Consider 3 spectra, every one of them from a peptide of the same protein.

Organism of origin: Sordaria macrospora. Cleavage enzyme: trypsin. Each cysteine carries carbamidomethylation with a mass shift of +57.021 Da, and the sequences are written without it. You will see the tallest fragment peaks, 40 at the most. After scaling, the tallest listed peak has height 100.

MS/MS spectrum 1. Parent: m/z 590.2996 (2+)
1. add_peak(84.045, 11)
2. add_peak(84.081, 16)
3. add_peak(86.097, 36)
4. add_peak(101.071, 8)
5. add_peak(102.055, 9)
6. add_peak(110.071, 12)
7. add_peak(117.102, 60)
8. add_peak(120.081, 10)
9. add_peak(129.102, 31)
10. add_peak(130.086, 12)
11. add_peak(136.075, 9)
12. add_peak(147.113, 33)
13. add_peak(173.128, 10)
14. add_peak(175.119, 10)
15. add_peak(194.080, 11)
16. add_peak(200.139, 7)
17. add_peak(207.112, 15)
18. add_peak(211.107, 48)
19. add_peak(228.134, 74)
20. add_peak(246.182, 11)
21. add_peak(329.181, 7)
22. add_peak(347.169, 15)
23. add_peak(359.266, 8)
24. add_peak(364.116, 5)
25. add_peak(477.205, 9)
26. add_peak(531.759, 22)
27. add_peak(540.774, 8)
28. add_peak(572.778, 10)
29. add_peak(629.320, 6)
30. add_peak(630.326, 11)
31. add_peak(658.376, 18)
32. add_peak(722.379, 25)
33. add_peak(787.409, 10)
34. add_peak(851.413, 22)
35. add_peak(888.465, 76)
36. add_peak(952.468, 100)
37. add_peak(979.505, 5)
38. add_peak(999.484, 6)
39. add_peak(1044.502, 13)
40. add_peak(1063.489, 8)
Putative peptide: VQTESM(ox)ELVK
Certainty: secure
Other possibilities: n/a
Peak assignments: imm. E-H2O = 84.045, imm. K-NH3 = 84.081, imm. L/I = 86.097, imm. Q = 101.071, imm. E = 102.055, y(1)-H2O = 129.102, y(1)-NH3 = 130.086, y(1) = 147.113, a(2) = 200.139, b(2)-NH3 = 211.107, b(2) = 228.134, y(2) = 246.182, b(3) = 329.181, y(3) = 359.266, internal-ESM(ox) = 364.116, internal-SM(ox)EL = 477.205, y(9)-H2O++ = 531.759, y(9)++ = 540.774, y(6)-CH4SO = 658.376, y(6) = 722.379, y(7) = 851.413, y(8)-CH4SO = 888.465, y(8) = 952.468, y(9)-NH3 = 1063.489

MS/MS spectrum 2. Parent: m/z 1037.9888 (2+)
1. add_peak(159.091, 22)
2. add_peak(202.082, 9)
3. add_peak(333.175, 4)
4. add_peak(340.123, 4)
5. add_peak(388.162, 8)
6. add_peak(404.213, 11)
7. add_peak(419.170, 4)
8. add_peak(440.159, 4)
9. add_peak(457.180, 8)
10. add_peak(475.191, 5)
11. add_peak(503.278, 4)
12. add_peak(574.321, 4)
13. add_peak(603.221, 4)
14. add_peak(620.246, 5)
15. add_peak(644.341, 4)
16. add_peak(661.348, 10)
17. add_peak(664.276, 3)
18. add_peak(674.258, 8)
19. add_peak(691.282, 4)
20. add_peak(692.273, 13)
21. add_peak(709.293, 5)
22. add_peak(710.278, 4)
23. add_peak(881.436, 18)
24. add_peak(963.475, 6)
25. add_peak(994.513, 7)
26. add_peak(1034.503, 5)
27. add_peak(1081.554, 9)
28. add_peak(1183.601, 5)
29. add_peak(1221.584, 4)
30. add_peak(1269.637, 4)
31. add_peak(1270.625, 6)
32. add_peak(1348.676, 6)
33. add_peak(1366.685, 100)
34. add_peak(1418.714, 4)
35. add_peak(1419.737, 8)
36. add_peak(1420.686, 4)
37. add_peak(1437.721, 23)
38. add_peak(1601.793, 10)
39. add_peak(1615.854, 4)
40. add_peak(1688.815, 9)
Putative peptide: SNWSYAPSTSLGYSAVAADK
Certainty: secure
Other possibilities: n/a
Peak assignments: imm. W = 159.091, b(2) = 202.082, y(3) = 333.175, b(3) = 388.162, y(4) = 404.213, b(4)-H2O = 457.180, b(4) = 475.191, y(5) = 503.278, y(6) = 574.321, b(5)-H2O = 620.246, y(7) = 661.348, b(6)-H2O = 691.282, b(6)-NH3 = 692.273, b(6) = 709.293, y(9) = 881.436, y(10) = 994.513, y(11) = 1081.554, y(13) = 1269.637, y(14)-H2O = 1348.676, y(14) = 1366.685, y(15)-NH3 = 1420.686, y(15) = 1437.721

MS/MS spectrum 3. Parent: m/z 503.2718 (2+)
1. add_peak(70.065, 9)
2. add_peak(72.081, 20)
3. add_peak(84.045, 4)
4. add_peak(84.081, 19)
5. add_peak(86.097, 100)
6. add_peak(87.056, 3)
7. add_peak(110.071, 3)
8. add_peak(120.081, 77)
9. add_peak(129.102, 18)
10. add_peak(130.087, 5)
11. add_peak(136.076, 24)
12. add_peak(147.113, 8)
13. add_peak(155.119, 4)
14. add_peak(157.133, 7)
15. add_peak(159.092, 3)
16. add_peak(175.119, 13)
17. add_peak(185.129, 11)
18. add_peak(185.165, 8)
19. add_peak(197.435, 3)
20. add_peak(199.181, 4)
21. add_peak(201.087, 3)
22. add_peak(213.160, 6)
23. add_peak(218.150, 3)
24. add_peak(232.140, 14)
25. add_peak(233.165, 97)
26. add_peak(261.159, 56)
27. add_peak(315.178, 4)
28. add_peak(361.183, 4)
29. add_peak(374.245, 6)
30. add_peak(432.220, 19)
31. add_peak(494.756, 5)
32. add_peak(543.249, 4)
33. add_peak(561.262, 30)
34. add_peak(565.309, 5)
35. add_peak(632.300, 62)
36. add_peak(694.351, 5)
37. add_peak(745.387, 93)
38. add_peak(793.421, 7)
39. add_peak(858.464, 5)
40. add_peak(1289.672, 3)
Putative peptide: FLLAEAEGR
Certainty: secure
Other possibilities: n/a
Peak assignments: imm. E-H2O = 84.045, imm. L/I = 86.097, imm. F = 120.081, internal-LA-CO = 157.133, y(1) = 175.119, internal-LA = 185.129, internal-AE = 201.087, y(2) = 232.140, a(2) = 233.165, b(2) = 261.159, y(3) = 361.183, b(3) = 374.245, y(4) = 432.220, p-NH3++ = 494.756, y(5)-H2O = 543.249, y(5) = 561.262, y(6) = 632.300, y(7) = 745.387, y(8) = 858.464

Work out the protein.
FAD dependent oxidoreductase domain-containing protein (SMACR_05463, A0A8S8ZLA0).

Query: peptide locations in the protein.
SNWSYAPSTSLGYSAVAADK (111-130), FLLAEAEGR (199-207), VQTESMELVK (346-355).

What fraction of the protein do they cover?
Coverage: 39 of 461 residues, 8%.